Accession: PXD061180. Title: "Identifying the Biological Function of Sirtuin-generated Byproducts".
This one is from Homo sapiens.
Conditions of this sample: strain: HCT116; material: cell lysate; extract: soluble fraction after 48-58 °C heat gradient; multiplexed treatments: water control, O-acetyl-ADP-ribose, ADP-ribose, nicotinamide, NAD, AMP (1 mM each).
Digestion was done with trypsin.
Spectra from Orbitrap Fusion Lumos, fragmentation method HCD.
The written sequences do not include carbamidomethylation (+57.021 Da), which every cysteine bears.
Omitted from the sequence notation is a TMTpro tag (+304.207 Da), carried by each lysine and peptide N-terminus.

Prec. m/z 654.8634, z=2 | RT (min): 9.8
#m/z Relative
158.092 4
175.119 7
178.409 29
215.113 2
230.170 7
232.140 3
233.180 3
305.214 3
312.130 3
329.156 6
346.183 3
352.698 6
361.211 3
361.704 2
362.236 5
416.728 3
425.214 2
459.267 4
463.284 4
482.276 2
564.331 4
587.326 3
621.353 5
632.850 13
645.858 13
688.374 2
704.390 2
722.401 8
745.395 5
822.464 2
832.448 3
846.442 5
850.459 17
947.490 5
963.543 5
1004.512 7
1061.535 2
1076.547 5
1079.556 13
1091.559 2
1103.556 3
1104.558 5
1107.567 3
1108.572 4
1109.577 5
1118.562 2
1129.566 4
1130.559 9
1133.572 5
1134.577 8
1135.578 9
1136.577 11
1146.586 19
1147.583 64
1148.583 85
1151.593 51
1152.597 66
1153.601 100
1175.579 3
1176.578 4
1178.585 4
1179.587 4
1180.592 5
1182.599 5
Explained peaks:
850.459	b(6)
645.858	prec-H2O^2
722.401	b(5)
175.119	y(1)
329.156	y(3)-NH3
621.353	b(4)
963.543	b(7)
846.442	y(8)
947.490	y(9)
745.395	y(7)
362.236	b(1)
158.092	y(1)-NH3
564.331	b(3)
463.284	b(2)
459.267	y(4)
346.183	y(3)
232.140	y(2)
832.448	b(6)-H2O
587.326	y(5)
305.214	whole tag
822.464	a(6)
704.390	b(5)-H2O
215.113	y(2)-NH3
688.374	y(6)
Best match: GTTGTQLNGR
Chance of being right: 99%
Modifications: only the fixed ones | Calculated mass: 1307.7118 Da | Intensity explained: 17% | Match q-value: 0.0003 | Order not shown by the fragments: none